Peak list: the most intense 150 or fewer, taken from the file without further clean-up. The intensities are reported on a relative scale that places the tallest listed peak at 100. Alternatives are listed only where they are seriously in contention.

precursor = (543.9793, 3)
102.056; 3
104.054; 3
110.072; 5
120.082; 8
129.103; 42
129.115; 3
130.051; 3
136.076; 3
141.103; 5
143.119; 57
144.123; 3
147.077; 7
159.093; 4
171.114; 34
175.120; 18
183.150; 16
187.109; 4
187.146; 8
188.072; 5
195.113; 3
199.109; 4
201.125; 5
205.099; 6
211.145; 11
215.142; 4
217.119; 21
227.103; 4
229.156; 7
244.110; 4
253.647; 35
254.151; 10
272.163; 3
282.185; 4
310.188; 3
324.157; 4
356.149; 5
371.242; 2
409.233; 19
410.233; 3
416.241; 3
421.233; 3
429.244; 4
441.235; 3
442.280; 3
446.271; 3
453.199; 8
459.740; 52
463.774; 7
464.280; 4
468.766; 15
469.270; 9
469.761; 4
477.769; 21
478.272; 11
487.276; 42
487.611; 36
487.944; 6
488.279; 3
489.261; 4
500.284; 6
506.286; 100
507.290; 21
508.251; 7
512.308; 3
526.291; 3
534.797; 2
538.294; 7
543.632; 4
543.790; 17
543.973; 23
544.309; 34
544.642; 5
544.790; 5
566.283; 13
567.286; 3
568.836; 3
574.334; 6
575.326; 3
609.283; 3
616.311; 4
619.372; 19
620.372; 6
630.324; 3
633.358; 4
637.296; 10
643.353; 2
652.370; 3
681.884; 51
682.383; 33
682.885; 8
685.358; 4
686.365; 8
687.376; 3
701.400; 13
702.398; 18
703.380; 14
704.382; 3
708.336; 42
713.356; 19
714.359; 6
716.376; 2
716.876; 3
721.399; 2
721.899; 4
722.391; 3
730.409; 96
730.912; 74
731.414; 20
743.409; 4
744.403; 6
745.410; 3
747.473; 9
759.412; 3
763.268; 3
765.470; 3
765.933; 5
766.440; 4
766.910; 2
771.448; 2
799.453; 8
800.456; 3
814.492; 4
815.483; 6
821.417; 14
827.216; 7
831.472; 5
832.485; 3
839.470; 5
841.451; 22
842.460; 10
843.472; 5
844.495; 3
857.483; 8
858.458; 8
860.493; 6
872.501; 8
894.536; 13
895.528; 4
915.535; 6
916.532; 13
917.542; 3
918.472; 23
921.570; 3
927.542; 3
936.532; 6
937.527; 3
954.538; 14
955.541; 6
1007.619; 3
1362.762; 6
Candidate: VAPPEEIFKLPPHR
ID confidence: high
Mods: none
Elemental formula: C77H120N20O19
Precursor error: +7.5 ppm
Explained intensity: 53%
Bonds covered: 12 of 13
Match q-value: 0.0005
Observed mass: 1628.916 Da
Stretches of unproven order: P12-H13
Identified fragments:
m/z 102.056: immonium E
m/z 110.072: immonium H
m/z 120.082: immonium F
m/z 129.115: immonium R
m/z 143.119: a2
m/z 144.123: a2 isotope
m/z 171.114: b2
m/z 175.120: y1
m/z 183.150: int(LP-CO)
m/z 195.113: int(PP)
m/z 199.109: int(PE-CO)
m/z 211.145: int(LP)
m/z 227.103: int(PE)
m/z 253.647: y4(2+)
m/z 254.151: y4(2+) isotope
m/z 310.188: y5(2+)
m/z 324.157: int(PPE)
m/z 356.149: int(PEE)
m/z 409.233: y3
m/z 410.233: y3 isotope
m/z 453.199: int(PPEE)
m/z 487.276: y12(3+)
m/z 487.611: y12(3+) isotope
m/z 487.944: y12(3+) 2nd isotope
m/z 488.279: y4-H2O
m/z 489.261: y4-NH3
m/z 506.286: y4
m/z 507.290: y4 isotope
m/z 566.283: int(PPEEI)
m/z 567.286: int(PPEEI) isotope
m/z 568.836: y9(2+)
m/z 619.372: y5
m/z 620.372: y5 isotope
m/z 633.358: y10(2+)
m/z 681.884: y11(2+)
m/z 682.383: y11(2+) isotope
m/z 682.885: y11(2+) 2nd isotope
m/z 713.356: int(PPEEIF)
m/z 714.359: int(PPEEIF) isotope
m/z 721.399: y12-H2O(2+)
m/z 721.899: y12-NH3(2+)
m/z 730.409: y12(2+)
m/z 730.912: y12(2+) isotope
m/z 731.414: y12(2+) 2nd isotope
m/z 747.473: y6
m/z 765.933: y13(2+)
m/z 766.440: y13(2+) isotope
m/z 894.536: y7
m/z 1007.619: y8
m/z 1362.762: y11

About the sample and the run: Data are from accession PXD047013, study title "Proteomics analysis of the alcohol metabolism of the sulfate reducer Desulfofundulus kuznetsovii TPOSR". The sample originates from Desulfofundulus sp. TPOSR. The study asks which enzymes a newly isolated thermophilic sulfate reducer uses to oxidise methanol, since its methyl transferase operon is incomplete. Cells were grown with sulfate and methanol, ethanol or lactate as electron donor, in medium with or without cobalt and vitamin B12, and whole-cell proteomes were compared by label-free quantification. Conditions of this sample: strain: TPOSR (DSM 110707); genome: GCF_011393055.1; material: cells; treatment: methanol (20 mM) as electron donor; time: mid-exponential phase. Protease: trypsin. Fragmentation: HCD; instrument: Orbitrap Exploris 480.